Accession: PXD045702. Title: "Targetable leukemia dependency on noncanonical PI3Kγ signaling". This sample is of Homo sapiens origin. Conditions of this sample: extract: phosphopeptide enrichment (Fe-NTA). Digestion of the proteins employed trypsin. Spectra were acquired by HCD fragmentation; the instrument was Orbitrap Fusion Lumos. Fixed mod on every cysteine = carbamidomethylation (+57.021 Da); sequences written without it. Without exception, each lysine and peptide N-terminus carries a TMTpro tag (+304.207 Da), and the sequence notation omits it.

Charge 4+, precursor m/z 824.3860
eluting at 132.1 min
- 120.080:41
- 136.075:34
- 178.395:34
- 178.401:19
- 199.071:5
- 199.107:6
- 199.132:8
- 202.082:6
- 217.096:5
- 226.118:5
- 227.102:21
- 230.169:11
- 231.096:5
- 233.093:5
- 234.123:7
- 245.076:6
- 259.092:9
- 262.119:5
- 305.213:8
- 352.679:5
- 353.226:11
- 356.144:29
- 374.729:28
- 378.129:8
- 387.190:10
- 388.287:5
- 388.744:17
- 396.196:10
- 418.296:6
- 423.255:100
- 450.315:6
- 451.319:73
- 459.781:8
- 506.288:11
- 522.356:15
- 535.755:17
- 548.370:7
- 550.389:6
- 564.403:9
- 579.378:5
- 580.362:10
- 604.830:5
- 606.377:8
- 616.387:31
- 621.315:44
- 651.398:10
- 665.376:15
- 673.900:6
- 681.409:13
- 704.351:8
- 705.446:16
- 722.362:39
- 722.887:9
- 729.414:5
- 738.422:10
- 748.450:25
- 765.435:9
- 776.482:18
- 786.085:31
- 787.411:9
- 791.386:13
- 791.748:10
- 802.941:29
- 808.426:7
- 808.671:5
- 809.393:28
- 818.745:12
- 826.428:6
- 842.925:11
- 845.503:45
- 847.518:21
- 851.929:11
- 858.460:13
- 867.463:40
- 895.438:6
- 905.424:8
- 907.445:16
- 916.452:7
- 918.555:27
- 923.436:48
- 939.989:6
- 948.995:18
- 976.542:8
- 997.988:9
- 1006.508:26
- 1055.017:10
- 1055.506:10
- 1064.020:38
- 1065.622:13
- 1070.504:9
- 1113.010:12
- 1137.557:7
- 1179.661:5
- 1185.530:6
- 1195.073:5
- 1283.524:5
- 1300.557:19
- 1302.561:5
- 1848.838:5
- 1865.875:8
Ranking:
1. GSGDTSNFDDYEEEDIRVS(+79.97)ITEK (leaning, 70%)
2. GSGDTSNFDDYEEEDIRVSIT(+79.97)EK (doubtful, 30%)
Species: Homo sapiens
Assignments for the leading candidate:
immonium F 120.080
immonium Y 136.075
int SN 202.082
int TE 231.096
int NF-CO 234.123
int ED 245.076
int EE 259.092
int NF 262.119
intact tag 305.213
int FDD 378.129
y4-H2O 2+ 388.744
y1 451.319
b3 506.288
y2 580.362
y8-H3PO4 2+ 616.387
b4 621.315
y8 2+ 665.376
y9-H3PO4 2+ 673.900
y3 681.409
b5-H2O 704.351
b5 722.362
y9 2+ 722.887
y10-H3PO4 2+ 738.422
y4-H2O 776.482
y10 2+ 787.411
b6-H2O 791.386
y11-H3PO4 2+ 802.941
b6 809.393
y11-H2O 2+ 842.925
y11 2+ 851.929
y12-H3PO4 2+ 867.463
a7 895.438
b7-H2O 905.424
y12-H2O 2+ 907.445
y12 2+ 916.452
b7 923.436
y13-H3PO4 2+ 948.995
y13 2+ 997.988
y14-H3PO4 2+ 1006.508
y14 2+ 1055.506
y15-H3PO4 2+ 1064.020
b8 1070.504
y15 2+ 1113.010
y16-H3PO4 2+ 1137.557
b9 1185.530
b10-NH3 1283.524
b10 1300.557